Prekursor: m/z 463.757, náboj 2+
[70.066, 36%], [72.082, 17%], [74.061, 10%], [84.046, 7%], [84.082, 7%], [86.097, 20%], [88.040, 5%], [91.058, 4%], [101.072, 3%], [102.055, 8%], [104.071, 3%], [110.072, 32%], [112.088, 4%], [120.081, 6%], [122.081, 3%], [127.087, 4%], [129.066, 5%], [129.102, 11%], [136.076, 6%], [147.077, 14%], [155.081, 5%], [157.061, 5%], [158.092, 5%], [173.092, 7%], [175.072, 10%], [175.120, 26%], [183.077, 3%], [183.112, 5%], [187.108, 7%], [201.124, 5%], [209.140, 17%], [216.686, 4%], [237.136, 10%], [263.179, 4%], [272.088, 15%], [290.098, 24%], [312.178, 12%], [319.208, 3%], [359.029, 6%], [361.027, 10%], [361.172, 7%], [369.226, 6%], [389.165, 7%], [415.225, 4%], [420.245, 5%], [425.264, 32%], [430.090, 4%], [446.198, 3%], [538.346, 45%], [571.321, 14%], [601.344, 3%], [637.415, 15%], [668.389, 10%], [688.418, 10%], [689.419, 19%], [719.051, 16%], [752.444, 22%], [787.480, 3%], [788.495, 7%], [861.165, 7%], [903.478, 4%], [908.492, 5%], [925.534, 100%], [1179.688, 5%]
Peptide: SSDVIIHR (confidence 99%)
Modified residues: none
Formula: C39H67N13O13
Explained intensity: 44%
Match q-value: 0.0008
Organism: Homo sapiens
Residues the ladder does not order: none
Fragment matches:
72.08  V immonium
86.10  L/I immonium
88.04  D immonium
110.07  H immonium
112.09  R-NH3 immonium
147.08  a2+
157.06  b2-H2O+
158.09  y1-NH3+
175.07  b2+
175.12  y1+
272.09  b3-H2O+
290.10  b3+
312.18  y2+
319.21  y5++
361.17  a4+
389.17  b4+
420.25  y7++
425.26  y3+
538.35  y4+
637.42  y5+
752.44  y6+

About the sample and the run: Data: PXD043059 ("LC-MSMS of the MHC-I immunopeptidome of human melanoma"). This one is from Homo sapiens. Sample details: extract: MHC class I immunoprecipitated peptides. The spectra come from peptides that were not subjected to protease digestion. The instrument used was orbitrap.